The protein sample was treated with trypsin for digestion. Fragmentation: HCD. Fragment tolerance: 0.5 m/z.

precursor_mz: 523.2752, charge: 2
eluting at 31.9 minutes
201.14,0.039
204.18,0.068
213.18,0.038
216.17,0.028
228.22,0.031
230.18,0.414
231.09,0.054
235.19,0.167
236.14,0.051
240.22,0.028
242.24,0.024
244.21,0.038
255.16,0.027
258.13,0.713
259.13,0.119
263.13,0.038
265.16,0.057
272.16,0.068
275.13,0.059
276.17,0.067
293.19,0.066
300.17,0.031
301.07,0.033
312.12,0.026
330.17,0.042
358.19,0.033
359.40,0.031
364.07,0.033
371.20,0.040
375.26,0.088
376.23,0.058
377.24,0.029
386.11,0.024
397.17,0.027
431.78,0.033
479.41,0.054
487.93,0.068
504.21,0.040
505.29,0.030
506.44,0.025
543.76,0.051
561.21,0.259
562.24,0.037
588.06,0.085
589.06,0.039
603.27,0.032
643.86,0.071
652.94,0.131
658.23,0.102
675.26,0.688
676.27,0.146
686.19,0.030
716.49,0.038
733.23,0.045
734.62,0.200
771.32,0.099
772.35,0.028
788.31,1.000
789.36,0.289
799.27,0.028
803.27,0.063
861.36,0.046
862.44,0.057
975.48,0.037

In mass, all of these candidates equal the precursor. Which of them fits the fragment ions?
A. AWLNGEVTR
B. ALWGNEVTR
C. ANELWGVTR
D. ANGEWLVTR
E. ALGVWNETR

A = AWLNGEVTR.

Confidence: firm, 99%
Fragment assignments: a2+ = 230.18; b2-H2O+ = 240.22; b2+ = 258.13; y2+ = 276.17; y3-NH3+ = 358.19; b3+ = 371.20; y3+ = 375.26; y4+ = 504.21; y5+ = 561.21; y5+ iso1 = 562.24; y6-NH3+ = 658.23; y6+ = 675.26; y6+ iso1 = 676.27; y7-NH3+ = 771.32; y7-NH3+ iso1 = 772.35; y7+ = 788.31; y7+ iso1 = 789.36